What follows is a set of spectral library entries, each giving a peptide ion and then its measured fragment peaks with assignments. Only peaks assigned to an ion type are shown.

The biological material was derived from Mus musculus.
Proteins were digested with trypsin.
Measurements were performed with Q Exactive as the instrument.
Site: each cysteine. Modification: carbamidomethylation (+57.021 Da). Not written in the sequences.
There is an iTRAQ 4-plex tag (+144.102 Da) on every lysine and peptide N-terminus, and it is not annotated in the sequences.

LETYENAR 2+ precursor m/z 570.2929
112.087 9 imm. R-NH3
136.076 42 imm. Y
145.108 90 intact tag
158.092 34 y1-NH3
175.119 100 y1
229.129 9 y2-NH3
230.198 19 a1
246.156 37 y2
258.193 25 b1
343.173 19 y3-NH3
360.199 42 y3
387.236 14 b2
470.272 17 b3-H2O
488.284 21 b3
489.242 18 y4
652.304 26 y5
753.353 68 y6
780.391 18 b5
864.385 17 y7-H2O
865.376 12 y7-NH3
882.396 93 y7
Chance of being right: 0.99